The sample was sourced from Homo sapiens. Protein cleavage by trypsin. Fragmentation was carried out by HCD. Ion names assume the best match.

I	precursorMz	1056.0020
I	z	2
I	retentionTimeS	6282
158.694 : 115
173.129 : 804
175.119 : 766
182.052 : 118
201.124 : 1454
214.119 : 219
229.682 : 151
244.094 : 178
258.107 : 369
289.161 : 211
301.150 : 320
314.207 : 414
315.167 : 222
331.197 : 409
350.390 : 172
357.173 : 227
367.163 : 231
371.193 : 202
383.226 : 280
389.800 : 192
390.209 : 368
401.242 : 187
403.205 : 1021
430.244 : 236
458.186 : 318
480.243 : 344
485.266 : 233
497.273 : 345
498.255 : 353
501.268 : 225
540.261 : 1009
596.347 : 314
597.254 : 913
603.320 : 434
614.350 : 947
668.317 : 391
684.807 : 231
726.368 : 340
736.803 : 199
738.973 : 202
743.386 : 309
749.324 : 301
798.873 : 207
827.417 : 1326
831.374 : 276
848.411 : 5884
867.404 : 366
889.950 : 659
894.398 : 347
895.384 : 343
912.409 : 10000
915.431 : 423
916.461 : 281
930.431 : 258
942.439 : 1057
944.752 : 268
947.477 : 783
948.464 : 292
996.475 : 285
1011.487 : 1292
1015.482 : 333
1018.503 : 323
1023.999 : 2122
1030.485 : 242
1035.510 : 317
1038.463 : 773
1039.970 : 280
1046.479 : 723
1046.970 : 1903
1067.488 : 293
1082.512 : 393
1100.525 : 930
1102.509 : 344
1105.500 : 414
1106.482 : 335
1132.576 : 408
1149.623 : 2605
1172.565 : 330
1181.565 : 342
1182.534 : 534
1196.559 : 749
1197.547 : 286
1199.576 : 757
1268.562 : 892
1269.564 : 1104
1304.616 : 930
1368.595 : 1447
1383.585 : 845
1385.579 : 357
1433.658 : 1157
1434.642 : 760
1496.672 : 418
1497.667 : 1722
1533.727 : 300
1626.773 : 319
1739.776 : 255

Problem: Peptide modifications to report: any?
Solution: Yes, as follows: oxidation on M14.

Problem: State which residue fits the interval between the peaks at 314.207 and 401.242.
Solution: The peaks are 87.035 apart, matching serine (S) with residue mass 87.032.

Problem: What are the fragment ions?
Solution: 175.119 -> y1 +R, 289.161 -> y2 +N, 403.205 -> y3 +N, 540.261 -> y4 +H, 668.317 -> y5 +Q, 912.409 -> y7 +PM[+15.9949], 1011.487 -> y8 +V, 1082.512 -> y9 +A, 1196.559 -> y10 +N, 1368.595 -> y12 +GD, 684.807 -> y12(2+), 1497.667 -> y13 +E, 749.324 -> y13(2+), 798.873 -> y14(2+) +V, 201.124 -> b2 +SL, 314.207 -> b3 +L, 401.242 -> b4 +S, 614.350 -> b6 +NV, 743.386 -> b7 +E, 915.431 -> b9 +GD, 1100.525 -> b11 +NA, 1199.576 -> b12 +V, 848.411 -> y7-64, 895.384 -> y7-17, 947.477 -> y8-64, 1304.616 -> y12-64, 1433.658 -> y13-64, 383.226 -> b4-18, 497.273 -> b5-18, 498.255 -> b5-17, 596.347 -> b6-18, 726.368 -> b7-17, 1181.565 -> b12-18, 173.129 -> a2, 1023.999 -> precursor-64(2+), 214.119 -> internal-NV, 301.150 -> internal-SNV, 315.167 -> internal-LSN

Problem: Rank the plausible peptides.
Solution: SLLSNVEGDNAVPM[+15.9949]QHNNR (99%)

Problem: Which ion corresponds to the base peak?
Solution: That's y7 at m/z 912.409, in other words the last 7 residues (PMQHNNR), charge 1+.

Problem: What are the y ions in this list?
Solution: y1, y2, y3, y4, y5, y7, y8, y9, y10, y12, y13 and y14.

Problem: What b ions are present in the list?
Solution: b2, b3, b4, b6, b7, b9, b11 and b12.

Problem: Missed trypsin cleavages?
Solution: It has none.